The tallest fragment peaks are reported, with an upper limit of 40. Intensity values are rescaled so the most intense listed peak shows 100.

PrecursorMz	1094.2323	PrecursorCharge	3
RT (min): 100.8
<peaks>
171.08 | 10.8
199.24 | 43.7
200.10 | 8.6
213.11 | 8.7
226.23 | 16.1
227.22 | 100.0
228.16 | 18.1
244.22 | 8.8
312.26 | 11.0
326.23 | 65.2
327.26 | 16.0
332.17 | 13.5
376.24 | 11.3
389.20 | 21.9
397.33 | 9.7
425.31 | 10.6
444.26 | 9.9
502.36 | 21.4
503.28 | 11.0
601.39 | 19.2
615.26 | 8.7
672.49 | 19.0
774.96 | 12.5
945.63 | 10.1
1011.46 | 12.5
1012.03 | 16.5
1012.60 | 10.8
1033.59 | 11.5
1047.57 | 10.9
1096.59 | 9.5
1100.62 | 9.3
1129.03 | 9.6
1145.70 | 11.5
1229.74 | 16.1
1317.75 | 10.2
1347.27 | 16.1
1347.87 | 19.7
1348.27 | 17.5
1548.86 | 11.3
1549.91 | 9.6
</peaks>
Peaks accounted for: 332.17 (y3); 389.20 (y4); 502.36 (y5); 601.39 (y6); 672.49 (y7); 945.63 (y10); 1145.70 (y12); 1317.75 (y14); 1347.27 (y24 2+); 227.22 (b2); 326.23 (b3); 425.31 (b4); 1100.62 (b9); 1011.46 (b16 2+); 199.24 (a2); 397.33 (a4)
Candidates:
#1 LLVVYPWTQRFFEHFGDLSSADAVLGNAK	99%
Modifications: none; Theoretical neutral mass: 3279.6717 Da; Precursor mass error: +1.0 ppm; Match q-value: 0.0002

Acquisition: Proteolytic enzyme: trypsin. The technique used to fragment the peptides was HCD. Expect fragment mass errors of up to 0.5 m/z.